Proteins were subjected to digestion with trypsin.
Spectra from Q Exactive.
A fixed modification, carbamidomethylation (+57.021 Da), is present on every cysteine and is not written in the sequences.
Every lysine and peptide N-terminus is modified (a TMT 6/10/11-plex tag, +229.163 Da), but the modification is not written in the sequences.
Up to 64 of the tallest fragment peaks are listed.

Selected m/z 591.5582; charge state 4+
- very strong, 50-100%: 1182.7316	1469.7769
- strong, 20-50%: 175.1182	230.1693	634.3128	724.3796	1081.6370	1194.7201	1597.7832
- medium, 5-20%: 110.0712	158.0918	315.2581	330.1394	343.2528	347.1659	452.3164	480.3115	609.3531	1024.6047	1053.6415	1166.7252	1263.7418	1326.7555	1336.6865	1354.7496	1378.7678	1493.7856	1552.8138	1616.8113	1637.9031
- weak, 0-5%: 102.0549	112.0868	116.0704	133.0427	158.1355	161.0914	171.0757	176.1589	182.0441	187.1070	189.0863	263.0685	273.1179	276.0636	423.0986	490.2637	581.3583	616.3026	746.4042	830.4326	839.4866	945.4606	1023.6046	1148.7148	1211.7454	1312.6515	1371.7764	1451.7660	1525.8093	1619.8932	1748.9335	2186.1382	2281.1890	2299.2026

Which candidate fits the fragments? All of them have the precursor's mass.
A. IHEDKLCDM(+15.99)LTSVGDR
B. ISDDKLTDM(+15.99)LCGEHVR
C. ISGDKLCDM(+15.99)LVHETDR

Chosen: A (IHEDKLCDM(+15.99)LTSVGDR). Ion types: b and y; matched: 12 for A, 3 for B and 2 for C.

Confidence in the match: secure
Fragment ions: 1469.7769 [b8]; 1081.6370 [b5]; 634.3128 [y6]; 175.1182 [y1]; 230.1693 [tag ion]; 1194.7201 [b6]; 724.3796 [b4]; 1616.8113 [b9]; 480.3115 [b2]; 1552.8138 [b9-64]; 347.1659 [y3]; 1166.7252 [a6]; 343.2528 [b1]; 1326.7555 [a7]; 1354.7496 [b7]; 452.3164 [a2]; 330.1394 [y3-17]; 110.0712 [immonium H]; 609.3531 [b3]; 158.0918 [y1-17]; 315.2581 [a1]; 1053.6415 [a5]; 1451.7660 [b8-18]; 133.0427 [immonium C(cam)]; 102.0549 [immonium E]; 171.0757 [int. TS-18]; 616.3026 [y6-18]; 830.4326 [y8-64]; 189.0863 [int. TS]; 276.0636 [int. CD]; 945.4606 [y9-64]; 581.3583 [a3]; 273.1179 [y2-17]; 112.0868 [immonium R-17]; 263.0685 [int. DM(+15.99)]; 161.0914 [int. TS-28]; 187.1070 [int. SV]; 746.4042 [int. DKLC]; 423.0986 [int. CDM(+15.99)]